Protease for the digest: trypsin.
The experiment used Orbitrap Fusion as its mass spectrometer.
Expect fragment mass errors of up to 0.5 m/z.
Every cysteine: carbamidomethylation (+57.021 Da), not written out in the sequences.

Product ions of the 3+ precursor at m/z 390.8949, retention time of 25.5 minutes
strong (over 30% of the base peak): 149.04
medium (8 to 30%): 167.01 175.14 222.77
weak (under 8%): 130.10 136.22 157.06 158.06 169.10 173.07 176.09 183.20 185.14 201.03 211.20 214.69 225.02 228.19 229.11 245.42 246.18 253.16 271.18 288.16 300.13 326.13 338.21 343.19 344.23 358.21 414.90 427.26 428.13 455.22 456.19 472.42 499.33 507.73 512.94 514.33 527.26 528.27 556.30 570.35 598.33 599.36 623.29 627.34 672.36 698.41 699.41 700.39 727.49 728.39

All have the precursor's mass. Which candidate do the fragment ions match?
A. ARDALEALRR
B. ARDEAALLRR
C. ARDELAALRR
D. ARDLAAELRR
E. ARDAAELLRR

D fits best.

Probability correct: 99%
Peak labels: 222.77 = y3^2, 175.14 = y1, 527.26 = b5, 343.19 = b3, 211.20 = b2-17, 358.21 = y6^2, 472.42 = y8^2, 456.19 = b4, 414.90 = y7^2, 427.26 = y3-17, 627.34 = y5-17, 727.49 = b7, 228.19 = b2, 528.27 = b5 M+1, 728.39 = b7 M+1